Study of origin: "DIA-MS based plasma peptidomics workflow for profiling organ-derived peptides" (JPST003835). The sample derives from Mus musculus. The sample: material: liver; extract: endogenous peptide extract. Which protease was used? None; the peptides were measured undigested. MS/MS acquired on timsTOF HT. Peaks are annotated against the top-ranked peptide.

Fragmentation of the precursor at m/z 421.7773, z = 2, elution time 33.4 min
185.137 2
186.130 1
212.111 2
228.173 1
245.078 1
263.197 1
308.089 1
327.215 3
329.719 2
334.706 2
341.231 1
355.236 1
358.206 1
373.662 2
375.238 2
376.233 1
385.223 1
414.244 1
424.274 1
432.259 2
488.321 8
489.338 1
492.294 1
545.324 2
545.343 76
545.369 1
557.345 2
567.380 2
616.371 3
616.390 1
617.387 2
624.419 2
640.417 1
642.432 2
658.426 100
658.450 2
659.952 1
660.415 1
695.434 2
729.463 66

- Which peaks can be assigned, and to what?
  375.238: y3
488.321: y4
545.343: y5
658.426: y6
329.719: y6^2+
729.463: y7
355.236: b4
624.419: b6
358.206: y3-NH3
640.417: y6-H2O
327.215: GLR internal

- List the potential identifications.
    LALGLRSL (near certain, 99%)